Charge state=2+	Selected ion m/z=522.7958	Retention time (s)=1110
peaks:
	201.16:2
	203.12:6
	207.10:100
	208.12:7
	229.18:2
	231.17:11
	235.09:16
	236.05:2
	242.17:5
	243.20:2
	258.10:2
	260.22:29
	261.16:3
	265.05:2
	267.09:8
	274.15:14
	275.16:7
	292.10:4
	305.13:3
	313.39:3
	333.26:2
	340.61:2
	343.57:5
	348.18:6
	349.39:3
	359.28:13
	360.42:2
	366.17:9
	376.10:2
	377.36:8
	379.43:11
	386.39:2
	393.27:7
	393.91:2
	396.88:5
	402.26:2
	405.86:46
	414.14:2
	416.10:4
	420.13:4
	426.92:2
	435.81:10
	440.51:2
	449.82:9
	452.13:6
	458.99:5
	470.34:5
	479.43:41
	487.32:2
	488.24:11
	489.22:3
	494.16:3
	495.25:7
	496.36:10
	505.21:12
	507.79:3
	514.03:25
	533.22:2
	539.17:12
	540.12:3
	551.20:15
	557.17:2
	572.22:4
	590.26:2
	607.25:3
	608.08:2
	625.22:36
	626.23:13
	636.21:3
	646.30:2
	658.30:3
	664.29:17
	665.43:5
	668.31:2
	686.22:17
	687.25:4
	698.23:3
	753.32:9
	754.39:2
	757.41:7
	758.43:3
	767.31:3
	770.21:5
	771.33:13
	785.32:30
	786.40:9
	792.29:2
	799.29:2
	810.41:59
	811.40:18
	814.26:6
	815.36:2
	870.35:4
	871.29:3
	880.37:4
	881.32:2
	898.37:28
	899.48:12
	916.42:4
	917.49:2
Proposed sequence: SFGKHEVLK (99%)
Chemical formula: C48H77N13O13
Monoisotopic mass: 1043.5764 Da
Error: +0.6 ppm
Cleavages seen: 8 of 8
Protein match: Arginine transport ATP-binding protein ArtM (artM, P54537)
Species: Bacillus subtilis
Interpreted peaks: 207.10 (a2), 235.09 (b2), 260.22 (y2), 274.15 (b3-18), 292.10 (b3), 359.28 (y3), 360.42 (y3 M+1), 405.86 (y7(2+)), 420.13 (b4), 449.82 (b8(2+)), 479.43 (y8(2+)), 488.24 (y4), 489.22 (y4 M+1), 514.03 (precursor-18(2+)), 539.17 (b5-18), 557.17 (b5), 607.25 (y5-18), 625.22 (y5), 626.23 (y5 M+1), 668.31 (b6-18), 686.22 (b6), 687.25 (b6 M+1), 753.32 (y6), 754.39 (y6 M+1), 767.31 (b7-18), 785.32 (b7), 786.40 (b7 M+1), 810.41 (y7), 811.40 (y7 M+1), 880.37 (b8-18), 898.37 (b8), 899.48 (b8 M+1)

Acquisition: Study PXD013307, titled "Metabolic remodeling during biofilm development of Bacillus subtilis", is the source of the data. The sample was obtained from Bacillus subtilis subsp. subtilis NCIB 3610 = ATCC 6051 = DSM 10. Sample details: strain: NCIB 3610; material: pellicle biofilm cells; time: 32 h. Proteolytic enzyme: trypsin. For these spectra the fragmentation method was HCD. Low-resolution MS/MS; allow 0.5 m/z on fragment masses.